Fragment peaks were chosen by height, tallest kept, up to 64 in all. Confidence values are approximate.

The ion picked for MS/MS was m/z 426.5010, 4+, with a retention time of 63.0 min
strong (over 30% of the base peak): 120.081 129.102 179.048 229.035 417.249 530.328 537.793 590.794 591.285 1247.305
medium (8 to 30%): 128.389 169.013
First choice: KKGGKEFVEAVLELR (strong, 90%)
Modified residues: none; Formula: C77H131N21O22; Bonds covered: 4 of 14; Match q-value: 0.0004; Organism: Homo sapiens; Neutral mass: 1701.975 Da
Fragment matches: y4 (530.328), b2^2 (129.102), y3 (417.249), immonium F (120.081), b10^2 (537.793)

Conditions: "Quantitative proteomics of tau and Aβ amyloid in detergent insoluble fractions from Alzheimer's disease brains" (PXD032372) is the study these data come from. The origin of the sample is Homo sapiens. Recorded for this sample: material: frontal cortex; clinical group: Alzheimer's disease. The sample was digested using Lys-N. MS2 spectra: HCD, acquired on Orbitrap Eclipse.